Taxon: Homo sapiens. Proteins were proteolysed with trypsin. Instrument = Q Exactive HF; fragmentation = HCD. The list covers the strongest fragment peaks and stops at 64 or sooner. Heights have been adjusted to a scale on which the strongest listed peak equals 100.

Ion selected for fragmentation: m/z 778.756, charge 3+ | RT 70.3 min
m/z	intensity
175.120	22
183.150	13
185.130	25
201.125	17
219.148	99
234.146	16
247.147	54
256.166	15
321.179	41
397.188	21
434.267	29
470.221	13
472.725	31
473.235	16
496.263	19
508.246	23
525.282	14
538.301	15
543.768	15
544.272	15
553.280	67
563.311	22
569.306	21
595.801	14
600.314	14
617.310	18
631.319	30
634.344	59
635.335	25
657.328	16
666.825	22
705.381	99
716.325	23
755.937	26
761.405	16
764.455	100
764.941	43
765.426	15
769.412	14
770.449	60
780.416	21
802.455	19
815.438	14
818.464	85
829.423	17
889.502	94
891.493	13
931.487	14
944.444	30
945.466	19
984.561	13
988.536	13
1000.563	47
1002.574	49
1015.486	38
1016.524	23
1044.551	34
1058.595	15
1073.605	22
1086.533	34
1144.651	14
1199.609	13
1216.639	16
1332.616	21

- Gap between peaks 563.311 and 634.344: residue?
  Gap of 71.033 observed, consistent with residue mass 71.037 for alanine (A).

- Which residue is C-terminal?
  K, that is, lysine.

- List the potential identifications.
  VFPDKEVM(ox)LDAALALAAEISSK (confidence 99%)

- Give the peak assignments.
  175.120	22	?
183.150	13	?
185.130	25	int AL
201.125	17	int IS
219.148	99	a2
234.146	16	y2
247.147	54	b2
256.166	15	int AAL
321.179	41	y3
397.188	21	?
434.267	29	y4
470.221	13	?
472.725	31	b8-H2O^2
473.235	16	?
496.263	19	?
508.246	23	?
525.282	14	?
538.301	15	?
543.768	15	?
544.272	15	?
553.280	67	?
563.311	22	y5
569.306	21	b5-H2O
595.801	14	b10^2
600.314	14	?
617.310	18	y6-NH3
631.319	30	b11^2
634.344	59	y6
635.335	25	?
657.328	16	?
666.825	22	b12^2
705.381	99	y7
716.325	23	?
755.937	26	?
761.405	16	?
764.455	100	?
764.941	43	?
765.426	15	?
769.412	14	?
770.449	60	?
780.416	21	?
802.455	19	?
815.438	14	b7
818.464	85	y8
829.423	17	?
889.502	94	y9
891.493	13	?
931.487	14	?
944.444	30	b8-H2O
945.466	19	?
984.561	13	y10-H2O
988.536	13	?
1000.563	47	?
1002.574	49	y10
1015.486	38	?
1016.524	23	?
1044.551	34	y20^2
1058.595	15	?
1073.605	22	y11
1086.533	34	?
1144.651	14	y12
1199.609	13	?
1216.639	16	?
1332.616	21	?

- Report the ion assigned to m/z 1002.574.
  Peak at m/z 1002.574, assigned y10: the last 10 residues (LALAAEISSK), charge 1+.

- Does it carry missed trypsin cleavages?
  n = 1; after K5.

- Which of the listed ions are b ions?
  b2, b7, b10, b11 and b12.